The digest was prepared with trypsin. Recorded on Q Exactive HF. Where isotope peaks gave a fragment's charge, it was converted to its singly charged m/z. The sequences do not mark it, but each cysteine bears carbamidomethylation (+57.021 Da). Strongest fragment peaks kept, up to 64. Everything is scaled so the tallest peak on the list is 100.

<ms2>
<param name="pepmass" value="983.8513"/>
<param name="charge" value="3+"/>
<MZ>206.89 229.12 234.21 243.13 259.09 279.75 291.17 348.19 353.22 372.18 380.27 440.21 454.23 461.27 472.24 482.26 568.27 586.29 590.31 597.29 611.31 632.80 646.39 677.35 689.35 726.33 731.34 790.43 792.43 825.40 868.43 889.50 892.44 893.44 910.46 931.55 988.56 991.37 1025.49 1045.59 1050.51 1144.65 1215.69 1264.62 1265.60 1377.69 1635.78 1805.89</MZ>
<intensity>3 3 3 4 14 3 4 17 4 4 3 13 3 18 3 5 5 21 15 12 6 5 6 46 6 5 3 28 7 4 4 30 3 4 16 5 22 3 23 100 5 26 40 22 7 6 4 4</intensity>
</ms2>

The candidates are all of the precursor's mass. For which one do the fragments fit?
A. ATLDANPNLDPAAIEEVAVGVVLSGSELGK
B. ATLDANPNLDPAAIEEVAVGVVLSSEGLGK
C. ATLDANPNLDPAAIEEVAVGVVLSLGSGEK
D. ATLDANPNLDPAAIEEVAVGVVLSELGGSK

D, which is ATLDANPNLDPAAIEEVAVGVVLSELGGSK. For the b and y ions, the match counts are 16 for A, 16 for B, 16 for C and 19 for D.

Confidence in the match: 0.99
Peaks accounted for:
- 229.12: int. LD
- 243.13: int. IE
- 259.09: int. EE
- 291.17: y3
- 348.19: y4
- 353.22: int. PAAI
- 372.18: int. IEE
- 440.21: int. PNLD
- 454.23: b5-18
- 461.27: y5
- 472.24: b5
- 482.26: int. PAAIE
- 568.27: b6-18
- 586.29: b6
- 590.31: y6
- 611.31: int. PAAIEE
- 677.35: y7
- 790.43: y8
- 889.50: y9
- 892.44: b9-18
- 893.44: b9-17
- 910.46: b9
- 988.56: y10
- 1025.49: b10
- 1045.59: y11
- 1144.65: y12
- 1215.69: y13
- 1264.62: b13
- 1377.69: b14
- 1635.78: b16
- 1805.89: b18